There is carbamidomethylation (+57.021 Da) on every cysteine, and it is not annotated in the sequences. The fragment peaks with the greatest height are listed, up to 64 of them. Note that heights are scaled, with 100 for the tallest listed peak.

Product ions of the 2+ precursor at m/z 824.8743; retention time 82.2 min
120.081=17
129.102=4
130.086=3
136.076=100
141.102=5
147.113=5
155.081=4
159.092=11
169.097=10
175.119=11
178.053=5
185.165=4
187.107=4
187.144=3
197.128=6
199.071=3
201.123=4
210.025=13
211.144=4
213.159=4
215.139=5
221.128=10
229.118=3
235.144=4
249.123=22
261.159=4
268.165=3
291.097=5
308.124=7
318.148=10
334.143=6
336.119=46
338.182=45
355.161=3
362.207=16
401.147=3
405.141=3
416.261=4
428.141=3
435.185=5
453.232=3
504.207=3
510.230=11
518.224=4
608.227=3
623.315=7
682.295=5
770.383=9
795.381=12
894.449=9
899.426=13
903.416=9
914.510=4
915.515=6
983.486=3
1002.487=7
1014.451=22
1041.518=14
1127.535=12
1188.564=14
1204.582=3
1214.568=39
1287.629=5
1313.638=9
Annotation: {"y(1) +R": 175.119, "y(2) +Y": 338.182, "y(4) +GD": 510.230, "y(5) +L": 623.315, "y(6) +F": 770.383, "y(7) +E": 899.426, "y(8) +D": 1014.451, "y(9) +L": 1127.535, "y(10) +S": 1214.568, "y(11) +V": 1313.638, "b(3) +DGY": 336.119, "b(4) +V": 435.185, "b(5)-H2O": 504.207, "a(3)": 308.124, "int(VS-H2O)": 169.097, "int(VS)": 187.107, "int(SL)": 201.123, "int(LD)": 229.118, "int(FL)": 261.159, "F immonium": 120.081, "Y immonium": 136.076}
Candidate: DGYVSLDEFLGDYR
Match probability: 0.90
Mods: none
Formula: C74H105N17O26
Precursor mass error: -4.6 ppm
Share of listed intensity explained: 58%
Bonds covered: 10 of 13
Protein: EF-hand domain-containing protein (PLOB_00001009, A0ABN8N442)
Position in protein: 198-211
Protein's organism: Porites lobata
Neutral mass: 1647.734 Da
Residues whose order the peaks leave open: D1-Y3, G11-D12

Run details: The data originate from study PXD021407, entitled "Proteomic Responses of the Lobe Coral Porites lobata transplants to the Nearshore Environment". The sample derives from Porites lobata. Coral host S9 fraction in 6 M urea, centrifuged to remove zooxanthellae; reduced, alkylated, trypsin-digested; nanoLC C18 (5-35% acetonitrile, 90 min) on Q Exactive, top-20 DDA, triplicate injections, QC every 5th injection. Experimental condition: material: coral fragment; extract: host S9 post-mitochondrial protein fraction, tryptic digest. Proteolysis was carried out with trypsin. Spectra were acquired by HCD fragmentation; the instrument was Q Exactive.